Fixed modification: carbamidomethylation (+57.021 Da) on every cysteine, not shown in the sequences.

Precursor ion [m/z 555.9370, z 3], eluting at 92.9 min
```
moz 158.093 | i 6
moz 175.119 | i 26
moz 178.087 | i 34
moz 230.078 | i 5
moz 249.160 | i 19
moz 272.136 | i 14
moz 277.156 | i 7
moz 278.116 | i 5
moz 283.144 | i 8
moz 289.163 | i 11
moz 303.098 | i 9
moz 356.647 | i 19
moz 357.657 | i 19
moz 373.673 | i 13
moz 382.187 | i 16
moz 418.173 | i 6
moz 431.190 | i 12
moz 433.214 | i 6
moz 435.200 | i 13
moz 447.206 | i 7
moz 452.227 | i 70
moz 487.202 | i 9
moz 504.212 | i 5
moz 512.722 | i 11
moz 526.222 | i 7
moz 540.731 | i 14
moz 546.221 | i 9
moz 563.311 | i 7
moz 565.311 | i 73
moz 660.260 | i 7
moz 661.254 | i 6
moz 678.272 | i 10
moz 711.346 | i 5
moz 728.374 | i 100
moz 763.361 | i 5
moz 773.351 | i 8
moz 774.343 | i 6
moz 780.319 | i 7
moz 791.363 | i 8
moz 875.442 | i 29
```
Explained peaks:
158.093,y_1-NH3
175.119,y_1
178.087,a_1
230.078,DN internal
249.160,YI-CO internal
272.136,y_2-NH3
277.156,YI internal
278.116,YN internal
289.163,y_2
303.098,b_2-H2O
431.190,b_3-H2O
435.200,y_3-NH3
452.227,y_3
546.221,b_4-H2O
565.311,y_4
660.260,b_5-H2O
661.254,b_5-NH3
678.272,b_5
711.346,y_5-NH3
728.374,y_5
763.361,a_6
773.351,b_6-H2O
791.363,b_6
875.442,y_6
Candidate: [Acetyl]-YDKDNLFYIYNR
How sure: 0.85
Formula: C78H108N18O23
Calculated mass: 1664.7835 Da
Matched intensity: 75%
Bonds covered: 7 of 11
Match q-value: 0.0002
Order taken from the database: Y1-N5

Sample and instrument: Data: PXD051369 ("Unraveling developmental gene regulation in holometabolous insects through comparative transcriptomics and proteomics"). The sample is from Bombyx mori. Recorded for this sample: material: whole animal; time: pupa, day 3 post-pupation; stage: pupa. Proteins were digested with trypsin. Acquired on Orbitrap Exploris 480 with HCD.